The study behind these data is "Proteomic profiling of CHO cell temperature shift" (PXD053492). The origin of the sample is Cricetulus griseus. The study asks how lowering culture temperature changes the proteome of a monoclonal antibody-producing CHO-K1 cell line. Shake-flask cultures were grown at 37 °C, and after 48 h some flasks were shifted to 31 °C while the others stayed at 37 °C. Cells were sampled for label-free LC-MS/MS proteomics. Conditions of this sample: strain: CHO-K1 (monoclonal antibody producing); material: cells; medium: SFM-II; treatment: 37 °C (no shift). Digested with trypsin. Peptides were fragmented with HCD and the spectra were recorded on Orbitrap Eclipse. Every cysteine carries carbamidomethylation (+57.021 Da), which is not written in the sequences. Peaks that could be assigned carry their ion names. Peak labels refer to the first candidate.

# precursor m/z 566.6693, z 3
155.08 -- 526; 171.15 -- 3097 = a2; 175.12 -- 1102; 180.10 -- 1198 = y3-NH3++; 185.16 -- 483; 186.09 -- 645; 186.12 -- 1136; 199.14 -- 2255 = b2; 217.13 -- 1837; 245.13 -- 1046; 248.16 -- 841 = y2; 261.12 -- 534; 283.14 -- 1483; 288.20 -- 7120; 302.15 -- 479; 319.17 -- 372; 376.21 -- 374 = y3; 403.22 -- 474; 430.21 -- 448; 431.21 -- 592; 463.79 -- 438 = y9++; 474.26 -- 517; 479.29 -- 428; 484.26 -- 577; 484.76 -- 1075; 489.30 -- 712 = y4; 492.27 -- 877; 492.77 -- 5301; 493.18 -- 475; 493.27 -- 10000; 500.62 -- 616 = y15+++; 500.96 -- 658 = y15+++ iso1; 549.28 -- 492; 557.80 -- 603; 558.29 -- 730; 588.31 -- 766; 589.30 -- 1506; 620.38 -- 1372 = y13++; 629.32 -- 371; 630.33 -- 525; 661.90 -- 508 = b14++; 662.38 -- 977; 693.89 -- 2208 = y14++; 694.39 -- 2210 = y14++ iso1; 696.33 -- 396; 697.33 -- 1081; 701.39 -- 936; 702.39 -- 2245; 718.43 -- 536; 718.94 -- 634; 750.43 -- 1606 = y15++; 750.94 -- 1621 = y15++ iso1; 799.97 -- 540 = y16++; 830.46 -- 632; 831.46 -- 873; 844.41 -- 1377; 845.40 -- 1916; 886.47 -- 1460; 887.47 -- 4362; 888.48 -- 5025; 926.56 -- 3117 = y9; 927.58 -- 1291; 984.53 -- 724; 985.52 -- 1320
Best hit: VVIM(+15.99)GAGKPAAVVLQTK - 99%
Theoretical neutral mass: 1696.9910 Da
Matched intensity: 25%
Precursor neutral mass: 1696.986 Da
Order not shown by the fragments: G5-K8, P9-V13, T16-K17
Likely also present: FPGQLNADLR, 2+, precursor 565.80. Ions: 175.12 = y1, 245.13 = b2, 288.20 = y2, 302.15 = b3, 430.21 = b4, 474.26 = y4, 588.31 = y5, 701.39 = y6, 886.47 = y8